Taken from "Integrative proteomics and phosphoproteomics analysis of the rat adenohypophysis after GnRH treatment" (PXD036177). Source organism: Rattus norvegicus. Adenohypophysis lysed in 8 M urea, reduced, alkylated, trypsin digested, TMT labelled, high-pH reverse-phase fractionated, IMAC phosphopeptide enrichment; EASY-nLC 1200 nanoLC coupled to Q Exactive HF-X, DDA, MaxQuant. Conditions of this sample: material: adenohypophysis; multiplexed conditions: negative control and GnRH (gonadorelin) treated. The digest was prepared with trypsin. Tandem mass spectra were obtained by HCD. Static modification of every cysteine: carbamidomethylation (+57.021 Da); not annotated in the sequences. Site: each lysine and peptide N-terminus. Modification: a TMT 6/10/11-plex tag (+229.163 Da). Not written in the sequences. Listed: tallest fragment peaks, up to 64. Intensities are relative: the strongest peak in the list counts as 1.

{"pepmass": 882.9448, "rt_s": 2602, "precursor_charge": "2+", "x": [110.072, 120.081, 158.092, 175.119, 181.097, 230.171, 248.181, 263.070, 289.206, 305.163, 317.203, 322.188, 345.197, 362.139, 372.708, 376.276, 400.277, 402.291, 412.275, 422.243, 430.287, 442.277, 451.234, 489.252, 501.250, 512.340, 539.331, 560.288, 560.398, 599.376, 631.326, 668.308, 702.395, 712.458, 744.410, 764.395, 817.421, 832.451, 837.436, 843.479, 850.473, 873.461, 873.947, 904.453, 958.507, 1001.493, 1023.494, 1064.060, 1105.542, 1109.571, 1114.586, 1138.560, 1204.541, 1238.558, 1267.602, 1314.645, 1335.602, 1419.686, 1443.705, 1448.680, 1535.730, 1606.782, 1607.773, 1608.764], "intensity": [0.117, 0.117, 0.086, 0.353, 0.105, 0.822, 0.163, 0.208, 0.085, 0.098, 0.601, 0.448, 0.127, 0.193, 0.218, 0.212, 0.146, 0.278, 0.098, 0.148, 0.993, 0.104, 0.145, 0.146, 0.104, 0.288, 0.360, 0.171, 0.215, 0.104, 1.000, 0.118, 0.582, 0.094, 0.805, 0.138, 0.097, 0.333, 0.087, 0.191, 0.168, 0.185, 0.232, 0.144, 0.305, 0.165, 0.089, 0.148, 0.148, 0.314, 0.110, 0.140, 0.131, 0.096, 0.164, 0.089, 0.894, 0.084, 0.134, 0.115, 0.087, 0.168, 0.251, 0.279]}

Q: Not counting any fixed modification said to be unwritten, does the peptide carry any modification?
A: No, nothing to report.

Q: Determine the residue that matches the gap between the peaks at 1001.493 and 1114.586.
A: They sit 113.093 apart, and that matches leucine or isoleucine (L/I) (residue mass 113.084).

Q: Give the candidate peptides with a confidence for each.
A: SLPGCQEIAEEFR
Reliability: 99%

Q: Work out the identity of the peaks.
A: 120.081 F immonium, 158.092 y1-NH3, 175.119 y1, 230.171 cleaved tag, 289.206 a1, 305.163 y2-NH3, 317.203 b1, 322.188 y2, 402.291 a2, 412.275 b2-H2O, 430.287 b2, 451.234 y3, 668.308 y11++, 764.395 y6, 873.947 prec-H2O++, 1001.493 b7, 1114.586 b8, 1238.558 y10, 1314.645 b10, 1335.602 y11, 1443.705 b11, 1448.680 y12